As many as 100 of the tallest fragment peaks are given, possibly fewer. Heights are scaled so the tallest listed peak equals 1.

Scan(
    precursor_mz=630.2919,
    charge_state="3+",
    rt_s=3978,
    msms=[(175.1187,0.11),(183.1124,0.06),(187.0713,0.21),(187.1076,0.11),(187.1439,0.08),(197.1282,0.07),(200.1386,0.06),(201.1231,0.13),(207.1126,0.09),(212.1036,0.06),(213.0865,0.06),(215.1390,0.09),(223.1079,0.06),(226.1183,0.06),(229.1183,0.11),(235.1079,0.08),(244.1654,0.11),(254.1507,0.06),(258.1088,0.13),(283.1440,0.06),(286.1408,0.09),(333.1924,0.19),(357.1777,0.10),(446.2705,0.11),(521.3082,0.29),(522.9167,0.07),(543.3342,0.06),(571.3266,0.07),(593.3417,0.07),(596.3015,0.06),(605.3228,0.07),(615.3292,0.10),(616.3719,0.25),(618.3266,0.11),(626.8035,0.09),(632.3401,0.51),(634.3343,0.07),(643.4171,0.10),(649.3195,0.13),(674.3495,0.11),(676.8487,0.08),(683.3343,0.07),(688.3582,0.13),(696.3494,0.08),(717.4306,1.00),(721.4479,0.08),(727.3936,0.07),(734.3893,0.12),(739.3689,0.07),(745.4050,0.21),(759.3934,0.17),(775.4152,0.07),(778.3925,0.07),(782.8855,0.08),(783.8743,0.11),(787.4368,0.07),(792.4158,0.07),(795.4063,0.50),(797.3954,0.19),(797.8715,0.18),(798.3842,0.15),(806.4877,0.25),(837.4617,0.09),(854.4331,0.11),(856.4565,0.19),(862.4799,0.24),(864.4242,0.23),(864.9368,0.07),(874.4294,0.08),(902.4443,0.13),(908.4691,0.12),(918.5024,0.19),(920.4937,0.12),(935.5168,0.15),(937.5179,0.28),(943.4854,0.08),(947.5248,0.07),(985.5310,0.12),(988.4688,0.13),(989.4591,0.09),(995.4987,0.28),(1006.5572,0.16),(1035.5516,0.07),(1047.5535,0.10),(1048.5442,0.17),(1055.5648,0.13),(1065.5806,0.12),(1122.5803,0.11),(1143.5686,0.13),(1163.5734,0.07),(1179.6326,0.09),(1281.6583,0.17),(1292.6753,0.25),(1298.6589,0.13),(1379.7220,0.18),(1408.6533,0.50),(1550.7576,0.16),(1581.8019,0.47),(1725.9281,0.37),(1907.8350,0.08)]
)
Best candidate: ADVDVSC[Carbamidomethyl]FSYEGIDAIK - 90%
Modifications: carbamidomethylation on C7 | Theoretical neutral mass: 1887.8560 Da | Precursor mass error: -1.1 ppm | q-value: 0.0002 | From protein: Eukaryotic translation initiation factor 2 subunit alpha (SUI2, Q5AAU7) | Protein positions: 186-202 | Observed mass: 1887.854 Da
Fragment assignments: 616.3719 (y6); 745.4050 (y7); 908.4691 (y8); 995.4987 (y9); 187.0713 (b2); 286.1408 (b3); 727.3936 (y7-H2O)
Looks chimeric with: KLTTDDLDFIAPEHDVYLVGPR [z=4] - 175.1187 (y1); 902.4443 (b8); 918.5024 (y8); 1055.5648 (y9); 1281.6583 (y11)

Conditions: The biological source of the sample is Candida albicans. The study develops mass spectrometry and bioinformatics pipelines to detect low-level amino acid misincorporation across the Candida albicans proteome. It compares a wild-type strain with an engineered strain that misincorporates leucine at high levels at CUG codons. Each lysate was split into 8 gel fractions, and the fractions were reinjected using exclusion lists. Glass-bead lysis, then 12% SDS-PAGE with 8 gel fractions per lane and in-gel tryptic digestion. C18 nanoLC with a 92 min gradient on a Q Exactive, DDA top-10 HCD. Reinjections used exclusion lists of the most abundant peptides. For digestion, trypsin was used. MS/MS acquired on Q Exactive.